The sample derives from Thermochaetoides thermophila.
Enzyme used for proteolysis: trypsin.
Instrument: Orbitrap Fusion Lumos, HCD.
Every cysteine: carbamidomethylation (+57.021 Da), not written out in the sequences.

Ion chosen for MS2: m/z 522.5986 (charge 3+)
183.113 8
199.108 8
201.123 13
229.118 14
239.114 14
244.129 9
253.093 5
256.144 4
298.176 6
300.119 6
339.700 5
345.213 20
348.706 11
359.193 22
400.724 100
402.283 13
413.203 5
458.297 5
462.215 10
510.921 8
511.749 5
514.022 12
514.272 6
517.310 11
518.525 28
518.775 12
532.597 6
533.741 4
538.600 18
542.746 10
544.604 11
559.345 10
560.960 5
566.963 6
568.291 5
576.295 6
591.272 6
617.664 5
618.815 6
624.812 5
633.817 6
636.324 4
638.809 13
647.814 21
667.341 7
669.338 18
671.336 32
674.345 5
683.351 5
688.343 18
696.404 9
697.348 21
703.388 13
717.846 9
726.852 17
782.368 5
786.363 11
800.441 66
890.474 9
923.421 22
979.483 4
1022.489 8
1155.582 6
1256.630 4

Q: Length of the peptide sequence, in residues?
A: It has 14 residues.

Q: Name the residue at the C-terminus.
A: It is lysine (K).

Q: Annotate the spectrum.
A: {"359.193": "y3 +PDK", "244.129": "y4²⁺ +Q", "671.336": "y6 +PS", "786.363": "y7 +D", "923.421": "y8 +H", "462.215": "y8²⁺", "1022.489": "y9 +V", "511.749": "y9²⁺", "568.291": "y10²⁺ +L", "618.815": "y11²⁺ +T", "669.338": "y12²⁺ +T", "726.852": "y13²⁺ +D", "229.118": "b2 +LD", "717.846": "y13-H2O²⁺", "413.203": "b4-H2O", "201.123": "a2", "300.119": "int. DPS"}

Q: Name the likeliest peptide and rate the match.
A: LDTTLVHDPSQPDK
Probability: 0.99
Probable second peptide in the scan: HTASECLREPLVHTLPTK, 4+, precursor 523.03. Ions: b2 239.114, y3 345.213, y4 458.297, y5 559.345, y6 696.404